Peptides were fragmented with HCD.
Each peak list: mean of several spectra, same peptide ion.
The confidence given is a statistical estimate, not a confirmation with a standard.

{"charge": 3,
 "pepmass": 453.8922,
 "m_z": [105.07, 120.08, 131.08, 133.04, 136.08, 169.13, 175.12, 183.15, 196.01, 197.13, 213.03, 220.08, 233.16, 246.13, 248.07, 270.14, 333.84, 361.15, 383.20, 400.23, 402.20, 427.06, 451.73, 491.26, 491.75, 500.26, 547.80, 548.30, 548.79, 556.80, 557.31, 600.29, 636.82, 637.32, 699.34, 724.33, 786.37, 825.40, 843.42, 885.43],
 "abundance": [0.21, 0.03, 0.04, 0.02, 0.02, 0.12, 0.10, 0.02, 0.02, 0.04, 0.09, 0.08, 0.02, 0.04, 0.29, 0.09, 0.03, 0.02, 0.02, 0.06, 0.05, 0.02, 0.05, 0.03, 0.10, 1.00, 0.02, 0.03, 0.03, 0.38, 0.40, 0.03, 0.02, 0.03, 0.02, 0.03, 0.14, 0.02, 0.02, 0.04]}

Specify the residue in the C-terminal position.
R, arginine.

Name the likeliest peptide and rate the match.
* SC[Carbamidomethyl]LPVSC[Carbamidomethyl]RPQR [99%]

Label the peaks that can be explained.
175.12 y1 +R, 400.23 y3 +PQ, 402.20 y6(2+) +SC[Carbamidomethyl]R, 451.73 y7(2+) +V, 500.26 y8(2+) +P, 333.84 y8(3+), 556.80 y9(2+) +L, 636.82 y10(2+) +C[Carbamidomethyl], 248.07 b2 +SC[Carbamidomethyl], 361.15 b3 +L, 383.20 y3-NH3, 699.34 y5-NH3, 786.37 y6-NH3, 885.43 y7-NH3, 491.26 y8-H2O(2+), 491.75 y8-NH3(2+), 547.80 y9-H2O(2+), 220.08 a2, 169.13 int. PV-CO, 197.13 int. PV, 600.29 int. PVSC[Carbamidomethyl]R, 133.04 imm C(cam), 557.31 y9(2+) iso1, 637.32 y10(2+) iso1